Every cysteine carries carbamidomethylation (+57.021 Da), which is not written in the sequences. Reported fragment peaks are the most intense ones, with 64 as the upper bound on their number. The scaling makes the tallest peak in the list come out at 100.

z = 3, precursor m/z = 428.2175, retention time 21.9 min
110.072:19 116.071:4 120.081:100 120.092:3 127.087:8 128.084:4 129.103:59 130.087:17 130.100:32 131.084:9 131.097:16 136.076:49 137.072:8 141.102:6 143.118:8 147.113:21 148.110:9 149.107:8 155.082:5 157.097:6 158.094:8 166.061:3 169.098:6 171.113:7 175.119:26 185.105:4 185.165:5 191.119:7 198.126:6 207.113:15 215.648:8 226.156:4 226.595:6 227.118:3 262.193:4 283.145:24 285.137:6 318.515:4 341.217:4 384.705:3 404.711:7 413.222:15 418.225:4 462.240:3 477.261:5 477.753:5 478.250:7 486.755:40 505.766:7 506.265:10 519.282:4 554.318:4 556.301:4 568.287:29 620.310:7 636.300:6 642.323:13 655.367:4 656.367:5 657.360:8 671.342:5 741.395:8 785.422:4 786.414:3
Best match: FYFHEEVRR [near certain]
Molecular formula: C60H83N17O15 | Calculated mass: 1281.6255 Da | Precursor mass error: +4.1 ppm | Bonds covered: 5 of 8 | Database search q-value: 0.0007 | Neutral mass: 1281.631 Da | Residues whose order the peaks leave open: H4-E6, V7-R8
Identified fragments:
175.119 → y1
215.648 → y3++
413.222 → y6++
486.755 → y7++
568.287 → y8++
158.094 → y1-NH3
671.342 → y5-NH3
404.711 → y6-NH3++
477.753 → y7-H2O++
283.145 → a2
285.137 → internal FH
110.072 → Imm-H
120.081 → Imm-F
136.076 → Imm-Y

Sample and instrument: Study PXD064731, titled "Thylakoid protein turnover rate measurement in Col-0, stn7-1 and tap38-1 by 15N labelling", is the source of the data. The sample was prepared from Arabidopsis thaliana. Sample conditions: strain: Col-0; genotype: wild type; treatment: 15N metabolic labelling. Enzyme: trypsin. MS instrument: Orbitrap Exploris 240 | fragmentation: HCD.